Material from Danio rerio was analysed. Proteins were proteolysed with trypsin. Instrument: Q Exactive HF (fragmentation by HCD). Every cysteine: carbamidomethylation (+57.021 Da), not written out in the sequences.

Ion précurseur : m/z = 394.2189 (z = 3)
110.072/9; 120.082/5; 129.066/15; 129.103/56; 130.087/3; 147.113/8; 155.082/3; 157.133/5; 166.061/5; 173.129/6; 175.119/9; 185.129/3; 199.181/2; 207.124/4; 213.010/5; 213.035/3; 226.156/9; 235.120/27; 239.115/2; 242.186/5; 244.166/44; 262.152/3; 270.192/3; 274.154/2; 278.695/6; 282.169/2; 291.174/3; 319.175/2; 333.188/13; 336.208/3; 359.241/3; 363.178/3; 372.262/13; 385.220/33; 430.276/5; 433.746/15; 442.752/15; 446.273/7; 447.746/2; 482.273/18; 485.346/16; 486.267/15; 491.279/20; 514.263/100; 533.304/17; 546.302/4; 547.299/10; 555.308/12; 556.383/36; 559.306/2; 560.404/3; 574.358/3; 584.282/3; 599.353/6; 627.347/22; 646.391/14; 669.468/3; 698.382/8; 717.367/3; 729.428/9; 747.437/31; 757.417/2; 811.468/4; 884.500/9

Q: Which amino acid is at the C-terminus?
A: Arginine (R).

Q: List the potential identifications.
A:
1) AGAPHTLSLASR - confident, 99%

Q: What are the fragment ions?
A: 175.119 = y1 | 262.152 = y2 | 333.188 = y3 | 446.273 = y4 | 533.304 = y5 | 646.391 = y6 | 747.437 = y7 | 884.500 = y8 | 442.752 = y8++ | 491.279 = y9++ | 555.308 = y11++ | 129.066 = b2 | 729.428 = y7-H2O | 433.746 = y8-H2O++ | 482.273 = y9-H2O++ | 546.302 = y11-H2O++ | 717.367 = b8-H2O | 363.178 = int GAPH | 110.072 = imm H

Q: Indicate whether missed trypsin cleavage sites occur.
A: Missed sites: 0.